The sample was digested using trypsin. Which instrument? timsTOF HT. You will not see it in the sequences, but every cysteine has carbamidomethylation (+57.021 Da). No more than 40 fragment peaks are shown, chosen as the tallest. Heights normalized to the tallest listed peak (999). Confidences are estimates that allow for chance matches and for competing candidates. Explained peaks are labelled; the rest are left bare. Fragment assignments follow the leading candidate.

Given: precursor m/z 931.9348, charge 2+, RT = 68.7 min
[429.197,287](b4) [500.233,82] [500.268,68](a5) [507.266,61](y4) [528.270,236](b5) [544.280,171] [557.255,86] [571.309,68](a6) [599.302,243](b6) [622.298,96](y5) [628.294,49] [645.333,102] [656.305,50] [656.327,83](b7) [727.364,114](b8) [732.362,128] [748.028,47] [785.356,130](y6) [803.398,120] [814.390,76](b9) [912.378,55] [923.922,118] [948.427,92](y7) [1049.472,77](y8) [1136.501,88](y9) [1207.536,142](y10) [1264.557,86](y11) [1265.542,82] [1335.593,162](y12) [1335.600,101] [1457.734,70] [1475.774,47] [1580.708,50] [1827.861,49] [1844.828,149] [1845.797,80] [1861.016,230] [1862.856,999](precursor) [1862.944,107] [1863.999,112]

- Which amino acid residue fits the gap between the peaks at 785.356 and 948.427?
  The interval measures 163.071 and matches tyrosine (Y), residue mass 163.063.

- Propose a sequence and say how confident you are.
  GEELVAGASTYYDAFNR - very strong, 99%

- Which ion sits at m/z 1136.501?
  That's y9 at m/z 1136.501, in other words the last 9 residues (STYYDAFNR), charge 1+.

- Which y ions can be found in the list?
  y4, y5, y6, y7, y8, y9, y10, y11 and y12.

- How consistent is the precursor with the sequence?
  Calculation gives m/z 931.9314, hence an error of +3.6 ppm.